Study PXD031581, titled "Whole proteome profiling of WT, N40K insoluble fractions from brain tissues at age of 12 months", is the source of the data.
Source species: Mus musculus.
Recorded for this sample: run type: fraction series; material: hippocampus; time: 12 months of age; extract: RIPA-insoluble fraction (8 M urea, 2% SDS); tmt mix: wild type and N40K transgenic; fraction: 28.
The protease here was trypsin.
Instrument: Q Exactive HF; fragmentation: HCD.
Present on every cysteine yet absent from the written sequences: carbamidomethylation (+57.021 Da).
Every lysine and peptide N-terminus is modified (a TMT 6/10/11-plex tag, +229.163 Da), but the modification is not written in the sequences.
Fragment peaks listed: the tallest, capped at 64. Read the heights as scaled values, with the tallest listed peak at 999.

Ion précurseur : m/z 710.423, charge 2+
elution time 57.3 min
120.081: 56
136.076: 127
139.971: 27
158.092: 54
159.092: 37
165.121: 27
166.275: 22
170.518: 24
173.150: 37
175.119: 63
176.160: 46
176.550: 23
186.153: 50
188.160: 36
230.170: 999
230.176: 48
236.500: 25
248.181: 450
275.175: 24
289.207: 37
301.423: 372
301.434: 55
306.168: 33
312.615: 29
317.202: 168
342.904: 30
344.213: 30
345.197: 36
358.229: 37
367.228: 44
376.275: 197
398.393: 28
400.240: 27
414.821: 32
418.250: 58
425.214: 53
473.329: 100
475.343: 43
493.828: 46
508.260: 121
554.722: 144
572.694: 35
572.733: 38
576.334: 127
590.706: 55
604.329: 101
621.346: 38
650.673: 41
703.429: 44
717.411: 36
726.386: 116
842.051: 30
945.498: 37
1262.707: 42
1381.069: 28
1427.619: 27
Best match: STWLNNVK
Reliability: firm, 99%
PTMs: only the fixed ones; Monoisotopic mass: 1418.8287 Da; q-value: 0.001; Protein: Nucleolar pre-ribosomal-associated protein 1 (Urb1, Q571H0); Organism: Mus musculus; Measured neutral mass: 1418.831 Da
Peaks accounted for:
230.170,cleaved tag
376.275,y1
317.202,b1
576.334,a3
604.329,b3
418.250,b2
703.429,y4
475.343,y2
945.498,b6
289.207,a1
159.092,imm. W
717.411,b4
400.240,b2-18